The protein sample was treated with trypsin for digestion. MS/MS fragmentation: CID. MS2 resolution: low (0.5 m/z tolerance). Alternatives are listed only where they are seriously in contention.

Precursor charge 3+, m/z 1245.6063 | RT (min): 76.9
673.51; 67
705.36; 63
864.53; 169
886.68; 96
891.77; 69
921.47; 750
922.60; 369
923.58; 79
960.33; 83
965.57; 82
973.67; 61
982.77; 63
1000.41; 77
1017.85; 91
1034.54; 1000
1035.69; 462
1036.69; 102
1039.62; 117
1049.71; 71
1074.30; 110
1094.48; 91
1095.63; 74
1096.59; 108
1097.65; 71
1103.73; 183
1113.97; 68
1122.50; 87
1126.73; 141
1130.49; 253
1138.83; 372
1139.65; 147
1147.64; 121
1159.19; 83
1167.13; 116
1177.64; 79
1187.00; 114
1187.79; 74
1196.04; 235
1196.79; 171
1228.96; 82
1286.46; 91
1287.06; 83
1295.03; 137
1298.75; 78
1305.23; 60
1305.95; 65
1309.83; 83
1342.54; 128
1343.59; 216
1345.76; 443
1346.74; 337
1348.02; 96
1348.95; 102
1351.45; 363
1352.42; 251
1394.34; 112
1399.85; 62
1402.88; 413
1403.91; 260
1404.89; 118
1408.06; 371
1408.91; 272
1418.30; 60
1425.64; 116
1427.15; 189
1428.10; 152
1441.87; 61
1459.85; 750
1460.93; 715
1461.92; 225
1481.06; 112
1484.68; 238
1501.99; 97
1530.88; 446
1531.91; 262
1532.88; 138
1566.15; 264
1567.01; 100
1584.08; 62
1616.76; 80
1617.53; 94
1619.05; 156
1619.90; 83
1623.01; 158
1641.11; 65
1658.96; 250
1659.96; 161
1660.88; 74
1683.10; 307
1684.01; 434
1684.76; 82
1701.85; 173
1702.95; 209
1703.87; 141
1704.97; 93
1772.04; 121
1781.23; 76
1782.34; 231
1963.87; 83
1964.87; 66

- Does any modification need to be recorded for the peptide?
  Negative.

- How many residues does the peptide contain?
  Residues: 34.

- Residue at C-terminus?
  Arginine, i.e. R.

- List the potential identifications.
  AEGAYLYDKDGNQYIDFLQAGGPTILGSNYEPVR (very high)

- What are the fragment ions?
  y7 864.53; y8 921.47; y9 1034.54; y10 1147.64; y12 1345.76; y12²⁺ 673.51; y13 1402.88; y14 1459.85; y15 1530.88; y16 1658.96; y17 1772.04; y17²⁺ 886.68; y18²⁺ 960.33; y19²⁺ 1017.85; y20²⁺ 1074.30; y24²⁺ 1305.23; y28²⁺ 1566.15; b10 1126.73; b13 1425.64; b15 1701.85; b17 1963.87; b17²⁺ 982.77; b20²⁺ 1138.83; b21²⁺ 1167.13; b24²⁺ 1295.03; b25²⁺ 1351.45; b26²⁺ 1408.06; b31²⁺ 1683.10; b33²⁺ 1781.23; y14-H2O 1441.87; b17-H2O²⁺ 973.67; y8 isotope 922.60; y9 isotope 1035.69; y12 isotope 1346.74; y13 isotope 1403.91; y14 isotope 1460.93; y15 isotope 1531.91; y16 isotope 1659.96; b15 isotope 1702.95; b17 isotope 1964.87

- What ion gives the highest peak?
  m/z 1034.54 = y9; the last 9 residues (LGSNYEPVR), charge 1+.